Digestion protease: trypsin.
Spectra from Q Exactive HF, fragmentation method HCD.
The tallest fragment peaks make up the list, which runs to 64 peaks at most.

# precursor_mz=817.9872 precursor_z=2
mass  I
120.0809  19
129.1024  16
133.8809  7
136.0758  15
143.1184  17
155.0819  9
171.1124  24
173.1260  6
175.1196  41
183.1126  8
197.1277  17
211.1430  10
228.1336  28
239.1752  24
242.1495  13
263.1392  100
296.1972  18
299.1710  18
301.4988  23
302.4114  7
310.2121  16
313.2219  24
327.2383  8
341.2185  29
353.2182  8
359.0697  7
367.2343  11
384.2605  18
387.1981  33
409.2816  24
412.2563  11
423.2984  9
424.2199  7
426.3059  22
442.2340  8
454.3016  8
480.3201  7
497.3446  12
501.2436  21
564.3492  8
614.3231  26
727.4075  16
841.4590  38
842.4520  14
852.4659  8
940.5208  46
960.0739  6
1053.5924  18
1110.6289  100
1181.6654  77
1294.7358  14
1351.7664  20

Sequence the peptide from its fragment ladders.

A precursor at m/z 817.9872 with charge 2+ means a neutral mass of 1633.960 Da.

Beginning at water plus a proton (19.018), read the y ions from the C-terminus:
y1 175.1196: +156.1018 = R
y3 387.1981: +212.0785 = a gap that may be D + P (this step gives no order)
y4 501.2436: +114.0455 = N
y5 614.3231: +113.0795 = L/I
y6 727.4075: +113.0844 = L/I
y7 841.4590: +114.0515 = N
y8 940.5208: +99.0618 = V
y9 1053.5924: +113.0716 = L/I
y10 1110.6289: +57.0365 = G
y11 1181.6654: +71.0365 = A
y12 1294.7358: +113.0704 = L/I
y13 1351.7664: +57.0306 = G
MH+ exceeds the last y ion by 283.20, corresponding to a gap of unknown composition

Series: b; read from: N-terminus; start: a proton (1.007):
b2 171.1124: +170.1051 = a gap that may be A + V, or G + L/I (this step gives no order)
b4 341.2185: +170.1061 = a gap that may be A + V, or G + L/I (this step gives no order)
b5 454.3016: +113.0831 = L/I

Between the cleavages of b 171.1124 and y 1351.7664, by the precursor mass: 113.10 = L/I

The steps fix <170.1051>LGLAGLVNLLN<212.0785>R, where a mass stands for residues that they leave open. Any L could be I.

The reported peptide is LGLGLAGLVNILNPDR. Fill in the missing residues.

170.1051 = LG (calculated 170.106)
212.0785 = PD (calculated 212.080)
The peptide's calculated mass is 1633.952 Da.

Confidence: 99%
Peak annotations:
| m/z | ion |
|---|---|
| 143.12 | a2 |
| 171.11 | b2 |
| 175.12 | y1 |
| 228.13 | int NI |
| 242.15 | int GLA |
| 299.17 | int GLAG |
| 313.22 | a4 |
| 341.22 | b4 |
| 387.20 | y3 |
| 426.31 | a5 |
| 454.30 | b5 |
| 501.24 | y4 |
| 564.35 | b7-H2O |
| 614.32 | y5 |
| 727.41 | y6 |
| 841.46 | y7 |
| 940.52 | y8 |
| 1053.59 | y9 |
| 1110.63 | y10 |
| 1181.67 | y11 |
| 1294.74 | y12 |
| 1351.77 | y13 |